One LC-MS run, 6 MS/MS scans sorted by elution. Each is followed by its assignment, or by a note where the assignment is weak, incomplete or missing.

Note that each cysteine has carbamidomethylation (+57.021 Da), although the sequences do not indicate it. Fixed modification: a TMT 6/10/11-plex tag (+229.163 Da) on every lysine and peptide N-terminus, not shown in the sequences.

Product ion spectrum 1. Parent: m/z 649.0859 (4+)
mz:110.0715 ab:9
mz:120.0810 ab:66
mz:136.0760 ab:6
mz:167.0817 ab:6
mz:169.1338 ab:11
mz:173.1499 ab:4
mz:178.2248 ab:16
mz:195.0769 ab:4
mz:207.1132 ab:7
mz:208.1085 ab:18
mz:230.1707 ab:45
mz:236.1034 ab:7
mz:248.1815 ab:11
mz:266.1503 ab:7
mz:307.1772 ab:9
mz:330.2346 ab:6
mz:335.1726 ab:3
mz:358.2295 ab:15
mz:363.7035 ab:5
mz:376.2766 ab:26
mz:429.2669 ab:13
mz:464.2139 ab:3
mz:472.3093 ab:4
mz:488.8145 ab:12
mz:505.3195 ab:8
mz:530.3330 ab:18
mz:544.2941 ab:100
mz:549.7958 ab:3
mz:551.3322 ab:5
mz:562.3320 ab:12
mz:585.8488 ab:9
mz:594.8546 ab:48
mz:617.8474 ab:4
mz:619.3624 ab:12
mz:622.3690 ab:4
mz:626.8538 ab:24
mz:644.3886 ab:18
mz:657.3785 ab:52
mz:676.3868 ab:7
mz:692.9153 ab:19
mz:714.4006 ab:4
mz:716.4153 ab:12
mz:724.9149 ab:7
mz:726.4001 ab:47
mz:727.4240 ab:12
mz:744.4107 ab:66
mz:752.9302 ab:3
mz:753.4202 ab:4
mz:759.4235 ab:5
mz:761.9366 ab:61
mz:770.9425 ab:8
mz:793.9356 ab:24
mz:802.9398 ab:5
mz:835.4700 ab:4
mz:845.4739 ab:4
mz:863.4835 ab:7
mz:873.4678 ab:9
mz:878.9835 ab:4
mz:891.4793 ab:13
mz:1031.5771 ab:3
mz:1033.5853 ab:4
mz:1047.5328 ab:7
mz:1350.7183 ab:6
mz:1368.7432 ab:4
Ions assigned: F immonium = 120.0810 | tag ion = 230.1707 | a1 = 330.2346 | b1 = 358.2295 | y1 = 376.2766 | b2 = 429.2669 | internal-KN = 472.3093 | y4^2+ = 488.8145 | y2 = 505.3195 | y5-CH4SO^2+ = 530.3330 | b3 = 544.2941 | y5^2+ = 562.3320 | y6-CH4SO^2+ = 594.8546 | y6-H2O^2+ = 617.8474 | y3 = 619.3624 | y6^2+ = 626.8538 | y7-CH4SO^2+ = 644.3886 | b4 = 657.3785 | y7^2+ = 676.3868 | y8-CH4SO^2+ = 692.9153 | a5 = 716.4153 | y8^2+ = 724.9149 | b5-H2O = 726.4001 | b5 = 744.4107 | y9-H3PO4^2+ = 759.4235 | y10-H3PO4^2+ = 802.9398 | a6 = 863.4835 | b6-H2O = 873.4678 | b6 = 891.4793 | b8-H3PO4 = 1047.5328
Suggested sequence: QADLSFSS[+79.9663]PVEM[+15.9949]KNEK [high]
Monoisotopic mass: 2592.3115 Da; Error: +1.2 ppm; Intensity explained: 70%; Neutral mass: 2592.314 Da; Stretches of unproven order: S7-S8

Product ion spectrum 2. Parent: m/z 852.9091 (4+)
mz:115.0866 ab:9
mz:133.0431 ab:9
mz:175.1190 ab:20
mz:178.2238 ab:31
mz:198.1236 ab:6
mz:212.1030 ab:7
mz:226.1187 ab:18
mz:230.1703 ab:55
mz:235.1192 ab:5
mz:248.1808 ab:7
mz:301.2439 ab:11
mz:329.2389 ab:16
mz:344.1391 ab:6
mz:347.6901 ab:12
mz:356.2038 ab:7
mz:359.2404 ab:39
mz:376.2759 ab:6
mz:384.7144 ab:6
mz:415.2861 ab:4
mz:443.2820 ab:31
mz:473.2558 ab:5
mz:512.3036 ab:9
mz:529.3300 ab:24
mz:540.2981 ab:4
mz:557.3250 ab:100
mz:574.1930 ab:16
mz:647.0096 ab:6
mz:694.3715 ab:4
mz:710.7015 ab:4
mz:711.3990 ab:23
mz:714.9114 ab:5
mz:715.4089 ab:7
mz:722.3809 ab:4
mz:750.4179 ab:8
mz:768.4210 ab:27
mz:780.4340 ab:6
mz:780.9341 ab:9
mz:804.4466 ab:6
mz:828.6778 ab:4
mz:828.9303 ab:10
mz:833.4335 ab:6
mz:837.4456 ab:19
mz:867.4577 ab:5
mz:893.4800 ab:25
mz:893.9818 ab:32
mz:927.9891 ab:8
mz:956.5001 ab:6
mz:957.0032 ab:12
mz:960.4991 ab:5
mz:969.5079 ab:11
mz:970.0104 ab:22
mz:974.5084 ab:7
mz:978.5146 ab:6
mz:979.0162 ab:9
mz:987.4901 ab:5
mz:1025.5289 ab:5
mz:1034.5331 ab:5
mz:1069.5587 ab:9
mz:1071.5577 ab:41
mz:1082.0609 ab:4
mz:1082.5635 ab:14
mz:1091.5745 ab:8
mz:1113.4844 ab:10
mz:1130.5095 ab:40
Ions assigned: C(cam) immonium = 133.0431 | y1 = 175.1190 | internal-PQ-CO = 198.1236 | internal-NP = 212.1030 | internal-PQ = 226.1187 | tag ion = 230.1703 | internal-PH = 235.1192 | a1 = 301.2439 | b1 = 329.2389 | y3 = 359.2404 | a2 = 415.2861 | b2 = 443.2820 | a3 = 529.3300 | b3-NH3 = 540.2981 | b3 = 557.3250 | internal-PGGCSD = 574.1930 | b5-NH3 = 694.3715 | b5 = 711.3990 | y10^2+ = 714.9114 | y10^2+ 13C = 715.4089 | y6 = 750.4179 | b6 = 768.4210 | y11^2+ = 780.4340 | y11^2+ 13C = 780.9341 | y7 = 837.4456 | y13^2+ = 893.4800 | y13^2+ 13C = 893.9818 | y14-H3PO4^2+ = 927.9891 | y8-H2O = 956.5001 | y8 = 974.5084 | y15-H3PO4^2+ = 978.5146 | y15-H3PO4^2+ 13C = 979.0162 | y9 = 1071.5577 | b9-NH3 = 1113.4844 | b9 = 1130.5095
Suggested sequence: VNNPGGCSDPQTS[+79.9663]PEMKPHSYLDAIR [fairly high]
Monoisotopic mass: 3407.6045 Da; Error: +0.8 ppm; Intensity explained: 73%; Neutral mass: 3407.607 Da; Stretches of unproven order: P4-G5, C7-D9, P10-S13, P14-E15, Y21-D23, A24-I25

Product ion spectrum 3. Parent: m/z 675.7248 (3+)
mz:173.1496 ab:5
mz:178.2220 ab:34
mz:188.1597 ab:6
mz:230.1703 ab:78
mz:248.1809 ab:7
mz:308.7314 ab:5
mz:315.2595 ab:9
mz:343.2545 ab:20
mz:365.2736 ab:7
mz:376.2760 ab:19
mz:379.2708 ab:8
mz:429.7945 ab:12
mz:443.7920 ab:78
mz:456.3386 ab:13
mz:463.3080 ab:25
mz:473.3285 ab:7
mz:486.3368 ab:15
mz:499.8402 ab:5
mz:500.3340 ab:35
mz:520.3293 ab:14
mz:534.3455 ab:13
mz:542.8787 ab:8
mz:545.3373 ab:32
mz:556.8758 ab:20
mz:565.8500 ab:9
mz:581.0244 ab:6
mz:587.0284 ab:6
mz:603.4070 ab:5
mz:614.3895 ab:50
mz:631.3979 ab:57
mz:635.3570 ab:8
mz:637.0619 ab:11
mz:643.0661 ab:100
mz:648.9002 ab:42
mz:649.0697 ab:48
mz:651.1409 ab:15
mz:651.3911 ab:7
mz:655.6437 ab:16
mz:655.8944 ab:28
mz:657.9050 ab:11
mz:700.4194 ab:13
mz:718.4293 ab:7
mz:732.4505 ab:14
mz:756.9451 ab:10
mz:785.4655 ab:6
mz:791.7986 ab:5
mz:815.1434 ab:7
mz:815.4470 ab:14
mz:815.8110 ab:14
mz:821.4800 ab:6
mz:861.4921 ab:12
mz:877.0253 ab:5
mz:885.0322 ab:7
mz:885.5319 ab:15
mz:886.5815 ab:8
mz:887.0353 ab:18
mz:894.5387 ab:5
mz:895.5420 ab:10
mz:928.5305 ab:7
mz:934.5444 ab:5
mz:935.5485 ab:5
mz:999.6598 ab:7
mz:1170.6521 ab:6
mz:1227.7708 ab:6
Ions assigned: tag ion = 230.1703 | y1 = 376.2760 | b3^2+ = 379.2708 | b4^2+ = 443.7920 | y2 = 463.3080 | b5^2+ = 500.3340 | y3 = 534.3455 | b6^2+ = 556.8758 | b7^2+ = 614.3895 | y4 = 631.3979 | p-H3PO4^3+ = 643.0661 | b8-H3PO4^2+ = 648.9002 | y5-H3PO4 = 700.4194 | y6-H3PO4 = 815.4470 | b4 = 886.5815 | y7-H3PO4 = 928.5305 | b5 = 999.6598 | y9-H3PO4 = 1170.6521 | b7 = 1227.7708
Suggested sequence: GKIEILDS[+79.9663]PASK [high]
Monoisotopic mass: 2024.1527 Da; Error: -0.1 ppm; Intensity explained: 53%; Neutral mass: 2024.153 Da; Stretches of unproven order: G1-I3

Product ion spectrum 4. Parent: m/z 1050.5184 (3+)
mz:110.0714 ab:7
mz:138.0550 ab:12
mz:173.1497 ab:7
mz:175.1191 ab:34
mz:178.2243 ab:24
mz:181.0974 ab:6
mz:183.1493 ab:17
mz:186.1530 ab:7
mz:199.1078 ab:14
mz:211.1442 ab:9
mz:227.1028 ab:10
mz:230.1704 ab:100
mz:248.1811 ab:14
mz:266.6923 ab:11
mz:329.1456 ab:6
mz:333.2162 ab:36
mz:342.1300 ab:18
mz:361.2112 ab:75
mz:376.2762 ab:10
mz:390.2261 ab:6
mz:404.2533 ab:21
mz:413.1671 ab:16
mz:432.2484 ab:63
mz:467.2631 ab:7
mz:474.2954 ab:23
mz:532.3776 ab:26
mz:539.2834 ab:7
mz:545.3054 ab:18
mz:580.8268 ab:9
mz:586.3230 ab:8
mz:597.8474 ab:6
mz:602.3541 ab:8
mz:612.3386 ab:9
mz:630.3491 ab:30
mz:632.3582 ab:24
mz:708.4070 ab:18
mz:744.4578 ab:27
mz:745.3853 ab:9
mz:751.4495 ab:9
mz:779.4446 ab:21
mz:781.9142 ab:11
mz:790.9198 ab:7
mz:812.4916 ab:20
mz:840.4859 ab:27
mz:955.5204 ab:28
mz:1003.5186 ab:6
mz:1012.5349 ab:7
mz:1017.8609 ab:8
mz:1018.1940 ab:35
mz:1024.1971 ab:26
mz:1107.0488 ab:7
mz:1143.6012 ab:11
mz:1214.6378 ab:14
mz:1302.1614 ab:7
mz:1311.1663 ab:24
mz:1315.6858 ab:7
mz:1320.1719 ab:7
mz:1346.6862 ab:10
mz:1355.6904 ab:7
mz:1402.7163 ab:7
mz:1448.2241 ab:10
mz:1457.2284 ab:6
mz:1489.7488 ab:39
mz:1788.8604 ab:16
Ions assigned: y1 = 175.1191 | internal-PT-H2O = 181.0974 | internal-PI-CO = 183.1493 | internal-PT = 199.1078 | internal-PI = 211.1442 | tag ion = 230.1704 | internal-AEQ = 329.1456 | a1 = 333.2162 | b1 = 361.2112 | a2 = 404.2533 | b2 = 432.2484 | internal-PIAEQ = 539.2834 | y4 = 545.3054 | b9^2+ = 597.8474 | a4 = 602.3541 | b4-H2O = 612.3386 | b4 = 630.3491 | b10-H3PO4^2+ = 632.3582 | y6 = 745.3853 | b13-H3PO4^2+ = 781.9142 | a6 = 812.4916 | b6 = 840.4859 | y8 = 955.5204 | p-H3PO4^3+ = 1017.8609 | y10 = 1143.6012 | y11 = 1214.6378 | y12 = 1315.6858 | y13 = 1402.7163 | y14 = 1489.7488 | y17 = 1788.8604
Suggested sequence: MAPTPIPTRS[+79.9663]PSDSSTASTPIAEQIER [high]
Monoisotopic mass: 3148.5314 Da; Error: +0.6 ppm; Intensity explained: 60%; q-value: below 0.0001; Neutral mass: 3148.533 Da; Stretches of unproven order: P3-T4, P5-I6, P7-R9, P11-D13, S18-T19, P20-I21, A22-E23, Q24-E26

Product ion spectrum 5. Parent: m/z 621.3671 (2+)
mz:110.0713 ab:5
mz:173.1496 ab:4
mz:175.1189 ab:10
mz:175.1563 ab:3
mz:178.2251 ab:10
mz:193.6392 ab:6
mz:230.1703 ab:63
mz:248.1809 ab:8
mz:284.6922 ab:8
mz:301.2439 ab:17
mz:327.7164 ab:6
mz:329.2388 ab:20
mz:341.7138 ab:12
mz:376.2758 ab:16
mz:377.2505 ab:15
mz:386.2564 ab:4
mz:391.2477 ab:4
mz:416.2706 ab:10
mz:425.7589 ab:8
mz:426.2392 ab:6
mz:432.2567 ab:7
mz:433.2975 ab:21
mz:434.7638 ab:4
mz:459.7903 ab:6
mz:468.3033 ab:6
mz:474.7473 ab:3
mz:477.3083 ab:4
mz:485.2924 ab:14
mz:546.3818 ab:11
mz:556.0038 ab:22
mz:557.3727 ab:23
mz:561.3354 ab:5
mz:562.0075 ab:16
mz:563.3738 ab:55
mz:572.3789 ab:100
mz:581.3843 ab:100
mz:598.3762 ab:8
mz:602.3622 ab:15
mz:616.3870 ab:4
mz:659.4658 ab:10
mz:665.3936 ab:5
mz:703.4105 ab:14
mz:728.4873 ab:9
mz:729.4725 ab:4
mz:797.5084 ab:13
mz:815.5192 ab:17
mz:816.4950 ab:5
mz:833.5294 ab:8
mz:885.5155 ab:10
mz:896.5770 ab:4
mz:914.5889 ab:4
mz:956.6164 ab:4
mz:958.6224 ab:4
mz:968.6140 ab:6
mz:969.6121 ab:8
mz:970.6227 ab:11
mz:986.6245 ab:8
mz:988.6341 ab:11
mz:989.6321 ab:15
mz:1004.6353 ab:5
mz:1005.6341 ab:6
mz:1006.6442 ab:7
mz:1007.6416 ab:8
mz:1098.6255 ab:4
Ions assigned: tag ion = 230.1703 | a1 = 301.2439 | b1 = 329.2388 | y1 = 376.2758 | b2 = 416.2706 | y2 = 433.2975 | b3-H3PO4 = 485.2924 | y3 = 546.3818 | p-H3PO4^2+ = 572.3789 | b4-H3PO4 = 598.3762 | y4 = 659.4658 | y5-H3PO4 = 728.4873 | y6-H3PO4 = 815.5192
Suggested sequence: VSS[+79.9663]LLGK [fairly high]
Monoisotopic mass: 1240.7198 Da; Error: -0.1 ppm; Intensity explained: 37%; Neutral mass: 1240.720 Da; Stretches of unproven order: none

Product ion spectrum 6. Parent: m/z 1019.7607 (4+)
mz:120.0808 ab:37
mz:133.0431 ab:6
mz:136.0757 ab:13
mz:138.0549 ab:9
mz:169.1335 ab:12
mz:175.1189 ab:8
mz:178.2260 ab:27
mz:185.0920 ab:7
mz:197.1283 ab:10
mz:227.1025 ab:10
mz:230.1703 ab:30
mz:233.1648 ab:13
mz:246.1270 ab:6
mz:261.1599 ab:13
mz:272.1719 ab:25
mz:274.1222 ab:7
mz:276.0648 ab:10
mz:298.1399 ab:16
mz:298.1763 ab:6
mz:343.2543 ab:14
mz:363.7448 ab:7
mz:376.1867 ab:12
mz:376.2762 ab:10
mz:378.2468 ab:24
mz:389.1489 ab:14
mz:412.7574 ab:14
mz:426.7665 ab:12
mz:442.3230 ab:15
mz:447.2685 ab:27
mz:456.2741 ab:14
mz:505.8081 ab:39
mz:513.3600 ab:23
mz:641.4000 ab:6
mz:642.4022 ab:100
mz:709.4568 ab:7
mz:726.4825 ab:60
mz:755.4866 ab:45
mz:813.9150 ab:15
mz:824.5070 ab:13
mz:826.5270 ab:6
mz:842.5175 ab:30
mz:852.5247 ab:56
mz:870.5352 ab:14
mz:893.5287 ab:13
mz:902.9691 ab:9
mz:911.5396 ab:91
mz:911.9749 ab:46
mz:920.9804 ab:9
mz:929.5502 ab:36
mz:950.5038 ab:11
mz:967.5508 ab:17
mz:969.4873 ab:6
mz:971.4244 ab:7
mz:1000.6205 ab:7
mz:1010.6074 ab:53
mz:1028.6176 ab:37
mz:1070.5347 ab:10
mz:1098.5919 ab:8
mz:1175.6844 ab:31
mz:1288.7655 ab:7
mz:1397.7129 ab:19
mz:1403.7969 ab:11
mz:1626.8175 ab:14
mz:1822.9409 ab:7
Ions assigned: F immonium = 120.0808 | C(cam) immonium = 133.0431 | Y immonium = 136.0757 | internal-PV-CO = 169.1335 | y1 = 175.1189 | internal-SP = 185.0920 | internal-PV = 197.1283 | tag ion = 230.1703 | internal-FL-CO = 233.1648 | internal-CL-CO = 246.1270 | internal-FL = 261.1599 | y2 = 272.1719 | internal-CL = 274.1222 | internal-DC = 276.0648 | internal-PVT = 298.1763 | b1 = 343.2543 | y4^2+ = 363.7448 | internal-FLD = 376.1867 | internal-LDC = 389.1489 | y6-H2O^2+ = 426.7665 | b2 = 442.3230 | b3 = 513.3600 | b4 = 642.4022 | y4-NH3 = 709.4568 | y4 = 726.4825 | b5 = 755.4866 | y13-NH3^2+ = 813.9150 | b6-H2O = 824.5070 | b6 = 842.5175 | y6-H2O = 852.5247 | y6 = 870.5352 | b7-H2O = 911.5396 | y15-NH3^2+ = 911.9749 | b7 = 929.5502 | y7-NH3 = 967.5508 | y16-NH3^2+ = 969.4873 | a8 = 1000.6205 | b8-H2O = 1010.6074 | b8 = 1028.6176 | y18-NH3^2+ = 1070.5347 | y8-NH3 = 1098.5919 | b9 = 1175.6844 | b10 = 1288.7655 | y11-NH3 = 1397.7129 | b11 = 1403.7969 | y13-NH3 = 1626.8175 | y15-NH3 = 1822.9409
Suggested sequence: LVAEISSVFLDCLY[+79.9663]TTDPVTQGNQMNGSPKPR [very low]; else LVAEISSVFLDCLYTT[+79.9663]DPVTQGNQMNGSPKPR [very low]; else LVAEISSVFLDCLYT[+79.9663]TDPVTQGNQMNGSPKPR [very low]; else LVAEISSVFLDCLYTTDPVT[+79.9663]QGNQMNGSPKPR [very low]
Neutral mass: 4075.014 Da

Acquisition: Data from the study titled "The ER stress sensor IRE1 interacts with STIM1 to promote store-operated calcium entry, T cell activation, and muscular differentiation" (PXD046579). Sample source (organism): Mus musculus. Lysis, trypsin digestion, TMT labelling, pooling, Fe-NTA phosphopeptide enrichment; nanoLC C18 180 min gradient on Orbitrap Fusion Lumos, DDA with HCD MS2 in Orbitrap. Experimental condition: strain: mouse embryonic fibroblasts; material: cells; medium: 25 mM glucose medium; extract: Fe-NTA phosphopeptide enrichment; mixed genotypes: IRE1 knockout and IRE1 knockout with IRE1-HA re-expression. Digestion protease: trypsin. Measured on Orbitrap Fusion Lumos (HCD).